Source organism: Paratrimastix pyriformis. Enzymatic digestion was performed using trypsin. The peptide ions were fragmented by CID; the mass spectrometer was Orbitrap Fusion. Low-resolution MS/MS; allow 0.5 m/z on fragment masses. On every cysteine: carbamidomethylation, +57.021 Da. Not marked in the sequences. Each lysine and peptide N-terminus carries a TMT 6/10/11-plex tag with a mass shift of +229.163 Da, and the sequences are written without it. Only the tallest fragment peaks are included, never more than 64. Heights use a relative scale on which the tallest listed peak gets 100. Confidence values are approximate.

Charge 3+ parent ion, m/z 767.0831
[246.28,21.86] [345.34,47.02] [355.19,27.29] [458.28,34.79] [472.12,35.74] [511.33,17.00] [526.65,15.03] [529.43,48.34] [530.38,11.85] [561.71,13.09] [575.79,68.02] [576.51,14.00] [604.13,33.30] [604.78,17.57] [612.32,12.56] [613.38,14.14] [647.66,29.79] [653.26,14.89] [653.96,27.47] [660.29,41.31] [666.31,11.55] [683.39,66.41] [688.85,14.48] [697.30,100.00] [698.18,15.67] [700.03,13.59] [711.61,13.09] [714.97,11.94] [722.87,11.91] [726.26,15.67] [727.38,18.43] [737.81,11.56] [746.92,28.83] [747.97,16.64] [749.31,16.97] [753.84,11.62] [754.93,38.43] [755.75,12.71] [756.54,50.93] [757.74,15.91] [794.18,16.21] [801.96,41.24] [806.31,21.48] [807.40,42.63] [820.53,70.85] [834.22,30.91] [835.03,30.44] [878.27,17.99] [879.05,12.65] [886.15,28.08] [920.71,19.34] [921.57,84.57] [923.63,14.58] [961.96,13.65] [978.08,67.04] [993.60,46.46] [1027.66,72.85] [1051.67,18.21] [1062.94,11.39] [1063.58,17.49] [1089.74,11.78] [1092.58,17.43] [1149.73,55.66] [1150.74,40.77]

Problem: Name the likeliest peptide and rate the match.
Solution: ELPQPEQVGVDAFMALVAR (confidence 99%)

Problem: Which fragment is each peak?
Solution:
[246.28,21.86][y2] [345.34,47.02][y3] [355.19,27.29][none] [458.28,34.79][y4] [472.12,35.74][b2] [511.33,17.00][y5-H2O] [526.65,15.03][none] [529.43,48.34][y5] [530.38,11.85][y5 13C] [561.71,13.09][none] [575.79,68.02][y11 2+] [576.51,14.00][none] [604.13,33.30][b9 2+] [604.78,17.57][none] [612.32,12.56][none] [613.38,14.14][none] [647.66,29.79][none] [653.26,14.89][none] [653.96,27.47][b10 2+] [660.29,41.31][y6] [666.31,11.55][none] [683.39,66.41][none] [688.85,14.48][y13 2+] [697.30,100.00][b4] [698.18,15.67][b4 13C] [700.03,13.59][none] [711.61,13.09][b11 2+] [714.97,11.94][none] [722.87,11.91][none] [726.26,15.67][none] [727.38,18.43][none] [737.81,11.56][none] [746.92,28.83][b12 2+] [747.97,16.64][none] [749.31,16.97][none] [753.84,11.62][y14 2+] [754.93,38.43][none] [755.75,12.71][none] [756.54,50.93][none] [757.74,15.91][none] [794.18,16.21][none] [801.96,41.24][y15 2+] [806.31,21.48][none] [807.40,42.63][y7] [820.53,70.85][b13 2+] [834.22,30.91][none] [835.03,30.44][none] [878.27,17.99][y8] [879.05,12.65][none] [886.15,28.08][b14 2+] [920.71,19.34][none] [921.57,84.57][b15 2+] [923.63,14.58][b6] [961.96,13.65][none] [978.08,67.04][b16 2+] [993.60,46.46][y9] [1027.66,72.85][b17 2+] [1051.67,18.21][b7] [1062.94,11.39][b18 2+] [1063.58,17.49][none] [1089.74,11.78][none] [1092.58,17.43][y10] [1149.73,55.66][y11] [1150.74,40.77][none]